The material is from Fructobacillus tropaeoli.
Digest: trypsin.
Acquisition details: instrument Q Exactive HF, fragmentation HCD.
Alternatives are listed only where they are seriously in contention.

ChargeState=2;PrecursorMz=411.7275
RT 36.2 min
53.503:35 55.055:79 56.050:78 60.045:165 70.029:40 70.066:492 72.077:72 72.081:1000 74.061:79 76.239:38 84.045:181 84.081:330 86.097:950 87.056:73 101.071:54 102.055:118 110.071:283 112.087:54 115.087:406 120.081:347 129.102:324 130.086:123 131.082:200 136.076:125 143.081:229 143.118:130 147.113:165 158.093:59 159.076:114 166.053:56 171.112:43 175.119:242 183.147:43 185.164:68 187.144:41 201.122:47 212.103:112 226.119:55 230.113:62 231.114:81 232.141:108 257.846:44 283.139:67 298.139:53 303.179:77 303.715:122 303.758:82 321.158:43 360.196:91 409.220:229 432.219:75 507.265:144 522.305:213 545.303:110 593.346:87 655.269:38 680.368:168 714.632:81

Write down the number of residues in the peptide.
Number of residues: 8.

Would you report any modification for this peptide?
No, none.

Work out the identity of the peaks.
m/z 175.12: y1
m/z 409.22: y3
m/z 522.31: y4
m/z 593.35: y5
m/z 159.08: b2
m/z 230.11: b3
m/z 158.09: y1-NH3
m/z 321.16: y2-NH3
m/z 212.10: b3-H2O
m/z 283.14: b4-H2O
m/z 131.08: a2
m/z 60.05: immonium S
m/z 86.10: immonium L/I
m/z 112.09: immonium R-NH3
m/z 136.08: immonium Y

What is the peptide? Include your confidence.
ASAALAYR, near certain